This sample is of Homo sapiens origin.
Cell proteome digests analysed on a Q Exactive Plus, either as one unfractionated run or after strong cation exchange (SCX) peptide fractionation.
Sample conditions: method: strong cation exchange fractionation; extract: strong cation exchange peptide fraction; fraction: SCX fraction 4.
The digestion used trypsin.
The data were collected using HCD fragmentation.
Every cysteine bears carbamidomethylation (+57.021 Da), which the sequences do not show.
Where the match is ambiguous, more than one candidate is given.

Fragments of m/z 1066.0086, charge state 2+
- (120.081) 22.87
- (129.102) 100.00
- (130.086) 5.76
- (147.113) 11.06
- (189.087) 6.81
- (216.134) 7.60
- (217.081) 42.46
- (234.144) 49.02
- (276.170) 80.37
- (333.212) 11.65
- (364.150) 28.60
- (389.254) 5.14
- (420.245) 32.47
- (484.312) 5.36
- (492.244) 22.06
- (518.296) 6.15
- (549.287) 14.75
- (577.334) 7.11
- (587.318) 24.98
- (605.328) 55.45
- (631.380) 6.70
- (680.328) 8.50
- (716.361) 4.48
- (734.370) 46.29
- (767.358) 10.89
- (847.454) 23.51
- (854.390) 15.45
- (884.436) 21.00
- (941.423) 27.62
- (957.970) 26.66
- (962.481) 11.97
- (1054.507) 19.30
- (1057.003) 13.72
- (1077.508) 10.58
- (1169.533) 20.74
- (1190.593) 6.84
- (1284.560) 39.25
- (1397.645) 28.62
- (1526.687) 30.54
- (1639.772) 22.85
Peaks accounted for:
120.081	immonium F
129.102	y1-18
130.086	y1-17
147.113	y1
189.087	a2
216.134	y2-18
217.081	b2
234.144	y2
276.170	FK internal
333.212	y3
364.150	b3
389.254	FKL internal
420.245	y4
484.312	KLEI internal
492.244	b4
518.296	EFKL internal
549.287	y5
577.334	a5
587.318	b5-18
605.328	b5
680.328	y6
716.361	b6-18
734.370	b6
767.358	y7
847.454	b7
854.390	y8
884.436	y16^2+
941.423	y9
957.970	y17^2+
962.481	b8
1054.507	y10
1057.003	parent-18^2+
1077.508	b9
1169.533	y11
1190.593	b10
1284.560	y12
1397.645	y13
1526.687	y14
1639.772	y15
Leading candidate: SEFKLEIDDLSSSMESVSK
Chance of being right: 99%
PTMs: none
Precursor mass error: -0.6 ppm
Share of listed intensity explained: 99%
Bonds covered: 17 of 18
Stretches of unproven order: S1-E2